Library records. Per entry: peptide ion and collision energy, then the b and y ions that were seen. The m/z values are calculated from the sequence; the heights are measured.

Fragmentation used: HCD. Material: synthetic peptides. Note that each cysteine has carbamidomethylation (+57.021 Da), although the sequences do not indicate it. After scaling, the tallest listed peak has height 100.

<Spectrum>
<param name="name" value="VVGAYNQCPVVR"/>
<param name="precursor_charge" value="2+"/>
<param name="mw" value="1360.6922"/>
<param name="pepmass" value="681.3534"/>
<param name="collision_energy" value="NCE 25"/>
<masses>175.1190 199.1441 256.1656 274.1874 327.2027 373.2558 436.7240 470.3085 490.2660 518.2557 553.7742 582.2849 604.3090 630.3392 631.8192 732.3675 758.3978 872.4407 892.3982 989.4509 1035.5040 1088.5193 1106.5411 1163.5626 1187.5878</masses>
<heights>24 44 31 10 29 3 6 44 12 24 5 36 6 54 34 8 36 72 5 4 66 3 10 100 5</heights>
<annotation>"y1" "b2" "b3" "y2" "b4" "y3" "y7++" "y4" "b5" "y8++" "y9++" "y10++" "b6" "y5" "y11++" "b7" "y6" "y7" "b8" "b9" "y8" "b10" "y9" "y10" "b11"</annotation>
</Spectrum>

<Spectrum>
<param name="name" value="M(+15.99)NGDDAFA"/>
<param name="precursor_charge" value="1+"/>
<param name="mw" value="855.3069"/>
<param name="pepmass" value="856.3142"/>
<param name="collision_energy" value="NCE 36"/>
<masses>237.1234 262.0856 319.1071 434.1340 549.1609 620.1981</masses>
<heights>30 100 29 42 22 9</heights>
<annotation>"y2" "b2" "b3" "b4" "b5" "b6"</annotation>
</Spectrum>

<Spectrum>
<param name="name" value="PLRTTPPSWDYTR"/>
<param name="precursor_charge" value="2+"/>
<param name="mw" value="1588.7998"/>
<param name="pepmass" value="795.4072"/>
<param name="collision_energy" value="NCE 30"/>
<masses>175.1190 211.1441 367.2452 425.7427 439.2299 468.2929 511.2405 554.2569 569.3406 576.2958 657.8275 690.3387 708.3513 746.8808 850.4781 924.4210 1021.4738 1036.5575 1122.5215 1151.5844 1223.5691 1314.6477 1415.6954</masses>
<heights>25 8 26 4 100 6 6 11 20 10 4 12 5 8 6 7 62 7 16 93 38 6 8</heights>
<annotation>"y1" "b2" "b3" "b8++" "y3" "b4" "y8++" "y4" "b5" "b10++" "b11++" "y11++" "b12++" "y12++" "b8" "y7" "y8" "b9" "y9" "b10" "y10" "b11" "b12"</annotation>
</Spectrum>

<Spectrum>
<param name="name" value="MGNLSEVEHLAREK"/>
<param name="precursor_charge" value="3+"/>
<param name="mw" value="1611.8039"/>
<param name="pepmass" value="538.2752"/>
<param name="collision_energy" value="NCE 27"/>
<masses>147.1128 189.0692 276.1554 303.1122 377.2219 416.1962 432.2565 441.7432 491.2774 503.2936 555.7988 599.3148 655.8568 669.3351 712.8782 741.3890 753.4366 882.4792 981.5476 1110.5902 1197.6222</masses>
<heights>3 9 1 12 2 4 2 1 4 4 6 46 21 1 34 100 3 3 1 1 1</heights>
<annotation>"y1" "b2" "y2" "b3" "y6++" "b4" "y3" "y7++" "y8++" "y4" "y9++" "y10++" "y11++" "b12++" "y12++" "y13++" "y6" "y7" "y8" "y9" "y10"</annotation>
</Spectrum>

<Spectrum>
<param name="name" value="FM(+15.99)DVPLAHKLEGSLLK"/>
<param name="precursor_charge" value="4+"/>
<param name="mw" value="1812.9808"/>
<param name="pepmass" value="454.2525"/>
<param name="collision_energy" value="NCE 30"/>
<masses>147.1128 260.1969 295.1111 342.2098 365.8889 373.2809 410.1380 435.9345 444.2816 509.2065 512.8111 517.3344 548.3297 556.3114 556.6324 604.8717 606.2592 646.3770 653.3981 702.9323 759.4611 760.4457 887.5560</masses>
<heights>37 15 13 8 6 5 31 44 12 53 45 19 79 6 5 26 8 14 100 7 25 13 25</heights>
<annotation>"y1" "y2" "b2" "y9+++" "y10+++" "y3" "b3" "y12+++" "y8++" "b4" "y9++" "y5" "y10++" "y15+++" "b15+++" "y11++" "b5" "y6" "y12++" "y13++" "y7" "y14++" "y8"</annotation>
</Spectrum>

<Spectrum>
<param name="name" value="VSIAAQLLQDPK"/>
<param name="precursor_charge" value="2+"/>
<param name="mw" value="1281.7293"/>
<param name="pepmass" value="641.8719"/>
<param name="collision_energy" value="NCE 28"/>
<masses>147.1128 187.1077 244.1656 300.1918 359.1925 371.2289 442.2660 456.7611 487.2511 548.8217 570.3246 592.3377 600.3351 683.4086 713.4192 841.4778 912.5149 924.5513 983.5520 1039.5782 1096.6361 1183.6681</masses>
<heights>6 16 63 5 10 8 2 2 15 11 3 2 24 3 30 37 71 6 100 19 7 9</heights>
<annotation>"y1" "b2" "y2" "b3" "y3" "b4" "b5" "y8++" "y4" "y10++" "b6" "y11++" "y5" "b7" "y6" "y7" "y8" "b9" "y9" "b10" "y10" "y11"</annotation>
</Spectrum>

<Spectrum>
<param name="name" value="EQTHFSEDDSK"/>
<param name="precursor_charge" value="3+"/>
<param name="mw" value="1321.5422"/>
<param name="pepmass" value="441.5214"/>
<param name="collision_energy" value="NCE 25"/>
<masses>147.1128 234.1448 349.1718 464.1987 482.7040 533.2278 593.2413 597.2571 680.2733 827.3417</masses>
<heights>37 91 19 62 34 100 38 18 28 29</heights>
<annotation>"y1" "y2" "y3" "y4" "y8++" "y9++" "y5" "y10++" "y6" "y7"</annotation>
</Spectrum>